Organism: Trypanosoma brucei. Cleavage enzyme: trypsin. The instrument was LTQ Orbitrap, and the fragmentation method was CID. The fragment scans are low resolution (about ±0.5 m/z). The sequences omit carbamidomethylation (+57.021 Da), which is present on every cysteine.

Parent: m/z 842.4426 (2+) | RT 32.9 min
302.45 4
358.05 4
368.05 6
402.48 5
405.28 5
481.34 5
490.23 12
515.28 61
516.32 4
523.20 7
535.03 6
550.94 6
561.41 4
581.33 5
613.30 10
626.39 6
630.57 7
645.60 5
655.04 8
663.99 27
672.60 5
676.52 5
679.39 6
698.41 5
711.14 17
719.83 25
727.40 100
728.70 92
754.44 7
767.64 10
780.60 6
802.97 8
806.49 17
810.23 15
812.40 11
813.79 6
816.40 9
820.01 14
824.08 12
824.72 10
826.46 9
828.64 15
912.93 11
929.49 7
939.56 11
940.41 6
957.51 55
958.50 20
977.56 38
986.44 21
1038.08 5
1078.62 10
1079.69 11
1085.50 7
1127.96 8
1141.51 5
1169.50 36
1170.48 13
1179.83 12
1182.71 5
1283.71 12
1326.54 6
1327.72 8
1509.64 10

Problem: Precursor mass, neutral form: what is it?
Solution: A neutral mass of 1682.871 Da follows from (m/z − 1.00728) × 2.

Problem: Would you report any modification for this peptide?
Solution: No, nothing to report.

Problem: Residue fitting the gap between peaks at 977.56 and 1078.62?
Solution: The spacing of 101.06 matches threonine (T), whose residue mass is 101.05.

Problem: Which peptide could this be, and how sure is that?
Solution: LDEFTTHLPDIVQR
Reliability: high, 99%

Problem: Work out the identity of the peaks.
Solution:
727.40 y6
728.70 y12^2
515.28 y4
957.51 b8
977.56 y8
1169.50 b10
663.99 y11^2
958.50 b8 iso1
1170.48 b10 iso1
1179.83 y10
939.56 b8-H2O
1078.62 y9
1509.64 b13
613.30 y5-NH3
826.46 b7-H2O
816.40 a7
655.04 y11-H2O^2
929.49 a8
679.39 a6
940.41 b8-H2O iso1
581.33 y10-H2O^2
1141.51 a10
516.32 y4 iso1
358.05 b3

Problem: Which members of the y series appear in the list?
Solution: y4, y6, y8, y9, y10, y11 and y12.

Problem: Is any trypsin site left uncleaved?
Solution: No missed cleavages.

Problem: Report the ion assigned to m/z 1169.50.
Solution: What appears at m/z 1169.50 is b10, namely the first 10 residues (LDEFTTHLPD), charge 1+.